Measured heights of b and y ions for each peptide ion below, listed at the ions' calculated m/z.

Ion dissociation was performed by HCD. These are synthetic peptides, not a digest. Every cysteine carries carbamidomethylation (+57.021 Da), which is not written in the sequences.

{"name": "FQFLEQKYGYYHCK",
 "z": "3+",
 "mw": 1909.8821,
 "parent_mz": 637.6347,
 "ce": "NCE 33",
 "peaks": [[276.134, 100, "b2+"], [818.385, 100, "y12++"], [990.414, 81, "y7+"], [827.350, 73, "y6+"], [307.143, 61, "y2+"], [147.113, 59, "y1+"], [444.202, 40, "y3+"], [744.851, 38, "y11++"], [1118.509, 30, "y8+"], [688.309, 29, "y10++"], [607.266, 27, "y4+"], [423.203, 18, "b3+"], [559.758, 14, "y8++"], [882.414, 14, "y13++"], [1375.610, 14, "y10+"], [623.787, 12, "y9++"], [770.329, 12, "y5+"], [495.711, 9, "y7++"], [882.896, 6, "b13++"]]}

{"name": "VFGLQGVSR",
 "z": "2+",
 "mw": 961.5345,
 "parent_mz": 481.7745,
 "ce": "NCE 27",
 "peaks": [[716.405, 100, "y7+"], [546.299, 30, "y5+"], [418.241, 25, "y4+"], [247.144, 21, "b2+"], [304.166, 19, "b3+"], [432.240, 19, "y8++"], [863.473, 14, "y8+"], [659.383, 8, "y6+"], [262.151, 5, "y2+"], [273.653, 2, "y5++"], [330.195, 2, "y6++"], [361.219, 2, "y3+"], [417.250, 2, "b4+"], [175.119, 1, "y1+"], [545.308, 1, "b5+"]]}

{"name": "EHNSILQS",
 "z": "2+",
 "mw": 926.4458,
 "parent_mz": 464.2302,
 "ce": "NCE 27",
 "peaks": [[581.268, 100, "b5+"], [694.352, 82, "b6+"], [468.184, 35, "b4+"], [234.108, 25, "y2+"], [267.109, 24, "b2+"], [106.050, 21, "y1+"], [381.152, 9, "b3+"], [822.410, 9, "b7+"], [347.680, 7, "b6++"], [291.138, 5, "b5++"]]}

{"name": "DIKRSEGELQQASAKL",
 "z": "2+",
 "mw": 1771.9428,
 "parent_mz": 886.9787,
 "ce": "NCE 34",
 "peaks": [[260.197, 100, "y2+"], [915.453, 57, "b8+"], [1156.596, 53, "b10+"], [578.801, 34, "b10++"], [418.266, 33, "y4+"], [1028.537, 33, "b9+"], [642.831, 31, "b11++"], [587.309, 27, "y11++"], [729.389, 25, "b6+"], [821.431, 22, "b15++"], [489.303, 21, "y5+"], [331.234, 20, "y3+"], [1284.654, 19, "b11+"], [1355.691, 16, "b12+"], [678.349, 15, "b12++"], [513.314, 14, "b4+"], [721.865, 14, "b13++"], [829.465, 12, "y15++"], [514.772, 11, "b9++"], [600.346, 11, "b5+"], [458.230, 9, "b8++"], [617.362, 8, "y6+"], [786.410, 8, "b7+"], [1173.611, 8, "y11+"], [858.504, 7, "y8+"], [1442.723, 7, "b13+"], [229.118, 6, "b2+"], [1513.760, 6, "b14+"], [757.384, 4, "b14++"], [1044.568, 4, "y10+"], [745.420, 3, "y7+"]]}

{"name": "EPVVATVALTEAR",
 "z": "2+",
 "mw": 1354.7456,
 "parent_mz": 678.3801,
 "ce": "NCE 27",
 "peaks": [[660.367, 100, "y6+"], [931.521, 98, "y9+"], [860.484, 85, "y8+"], [759.436, 37, "y7+"], [1030.589, 32, "y10+"], [589.330, 20, "y5+"], [476.246, 15, "y4+"], [425.239, 9, "b4+"], [1129.658, 9, "y11+"], [246.156, 7, "y2+"], [326.171, 7, "b3+"], [496.277, 7, "b5+"], [375.199, 5, "y3+"], [613.859, 5, "y12++"], [227.103, 4, "b2+"], [597.324, 3, "b6+"], [175.119, 2, "y1+"], [515.798, 2, "y10++"], [696.393, 2, "b7+"], [430.745, 1, "y8++"], [767.430, 1, "b8+"]]}

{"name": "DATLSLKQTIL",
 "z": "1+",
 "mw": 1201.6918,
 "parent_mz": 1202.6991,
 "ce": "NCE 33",
 "peaks": [[857.473, 100, "b8+"], [602.387, 71, "y5+"], [488.235, 69, "b5+"], [288.119, 65, "b3+"], [958.520, 52, "b9+"], [401.203, 34, "b4+"], [601.319, 24, "b6+"], [1071.604, 22, "b10+"], [729.414, 14, "b7+"], [715.471, 11, "y6+"], [802.503, 10, "y7+"], [187.071, 9, "b2+"], [474.292, 5, "y4+"], [245.186, 2, "y2+"], [915.587, 2, "y8+"], [1016.635, 2, "y9+"]]}

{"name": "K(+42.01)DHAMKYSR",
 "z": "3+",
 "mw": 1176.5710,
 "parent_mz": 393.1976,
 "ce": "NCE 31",
 "peaks": [[425.214, 100, "y3+"], [494.236, 43, "b4+"], [553.309, 43, "y4+"], [423.199, 39, "b3+"], [446.727, 37, "y7++"], [755.387, 35, "y6+"], [262.151, 32, "y2+"], [684.350, 28, "y5+"], [504.240, 23, "y8++"], [175.119, 19, "y1+"], [625.276, 13, "b5+"], [277.158, 7, "y4++"], [286.140, 6, "b2+"], [378.197, 5, "y6++"], [247.622, 4, "b4++"], [213.111, 3, "y3++"], [342.679, 3, "y5++"], [377.189, 3, "b6++"], [212.103, 2, "b3++"]]}

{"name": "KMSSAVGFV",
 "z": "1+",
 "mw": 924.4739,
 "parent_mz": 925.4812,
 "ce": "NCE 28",
 "peaks": [[604.312, 100, "b6+"], [808.402, 64, "b8+"], [505.244, 39, "b5+"], [661.334, 28, "b7+"], [347.175, 7, "b3+"], [434.207, 6, "b4+"], [260.143, 5, "b2+"], [421.245, 5, "y4+"], [322.176, 4, "y3+"], [265.155, 2, "y2+"], [579.314, 2, "y6+"], [797.386, 2, "y8+"]]}

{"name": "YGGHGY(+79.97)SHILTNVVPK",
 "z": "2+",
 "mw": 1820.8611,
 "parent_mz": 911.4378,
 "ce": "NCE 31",
 "peaks": [[244.166, 100, "y2+"], [740.324, 68, "b13++"], [690.790, 46, "b12++"], [1578.710, 32, "b14+"], [789.859, 21, "b14++"], [1052.399, 17, "b9+"], [1479.642, 14, "b13+"], [147.113, 13, "y1+"], [526.703, 12, "b9++"], [583.245, 12, "b10++"], [343.234, 11, "y3+"], [1165.483, 11, "b10+"], [772.885, 6, "y13++"], [939.315, 5, "b8+"], [1407.703, 5, "y12+"], [415.172, 4, "b4+"], [715.224, 4, "b6+"], [801.395, 4, "y14++"]]}

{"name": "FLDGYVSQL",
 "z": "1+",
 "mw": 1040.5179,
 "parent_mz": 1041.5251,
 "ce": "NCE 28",
 "peaks": [[596.271, 100, "b5+"], [695.340, 71, "b6+"], [376.187, 40, "b3+"], [347.193, 33, "y3+"], [433.208, 27, "b4+"], [260.160, 24, "y2+"], [446.261, 22, "y4+"], [782.372, 22, "b7+"], [910.430, 19, "b8+"], [261.160, 15, "b2+"], [609.324, 7, "y5+"], [781.373, 7, "y7+"], [666.346, 2, "y6+"], [894.457, 2, "y8+"]]}

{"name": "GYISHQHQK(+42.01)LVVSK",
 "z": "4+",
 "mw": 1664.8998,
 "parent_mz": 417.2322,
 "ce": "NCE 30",
 "peaks": [[147.113, 100, "y1+"], [234.145, 89, "y2+"], [666.873, 63, "y11++"], [333.213, 50, "y3+"], [444.918, 50, "y11+++"], [482.612, 39, "y12+++"], [415.907, 35, "y10+++"], [561.278, 33, "b9++"], [432.282, 30, "y4+"], [623.357, 25, "y10++"], [221.092, 19, "b2+"], [545.366, 17, "y5+"], [617.820, 15, "b10++"], [554.827, 9, "y9++"], [476.225, 6, "b8++"], [715.471, 5, "y6+"], [843.530, 5, "y7+"], [980.589, 5, "y8+"], [374.521, 4, "b9+++"], [422.269, 4, "y7++"], [490.798, 4, "y8++"]]}